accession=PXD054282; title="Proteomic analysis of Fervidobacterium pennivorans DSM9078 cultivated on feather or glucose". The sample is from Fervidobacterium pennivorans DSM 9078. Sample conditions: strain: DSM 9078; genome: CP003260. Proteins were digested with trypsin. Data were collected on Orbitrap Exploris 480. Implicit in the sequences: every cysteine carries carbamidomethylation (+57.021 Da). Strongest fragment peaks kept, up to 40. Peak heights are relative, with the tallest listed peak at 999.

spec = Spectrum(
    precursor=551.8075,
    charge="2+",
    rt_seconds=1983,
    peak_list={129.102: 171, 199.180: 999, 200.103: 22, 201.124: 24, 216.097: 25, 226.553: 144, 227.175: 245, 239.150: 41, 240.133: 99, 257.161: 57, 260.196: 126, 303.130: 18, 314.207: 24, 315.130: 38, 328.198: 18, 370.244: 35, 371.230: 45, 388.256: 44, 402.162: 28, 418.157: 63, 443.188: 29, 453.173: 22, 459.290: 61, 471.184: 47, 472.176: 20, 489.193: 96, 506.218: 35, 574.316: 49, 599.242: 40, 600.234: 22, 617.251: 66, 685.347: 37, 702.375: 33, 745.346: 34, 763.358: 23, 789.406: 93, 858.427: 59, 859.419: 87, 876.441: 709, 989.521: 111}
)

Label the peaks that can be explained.
a2	199.180
AQ internal	200.103
IS internal	201.124
SQ internal	216.097
b2	227.175
QK internal	257.161
y2	260.196
SSQ internal	303.130
b3	314.207
QDA internal	315.130
AQK internal	328.198
y3-H2O	370.244
y3-NH3	371.230
y3	388.256
SQDA internal	402.162
SSQD internal	418.157
QDAQ internal	443.188
y4	459.290
y5	574.316
y6-NH3	685.347
y6	702.375
y7	789.406
y8-H2O	858.427
y8-NH3	859.419
y8	876.441
y9	989.521

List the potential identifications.
#1 IISSQDAQKL (0.99)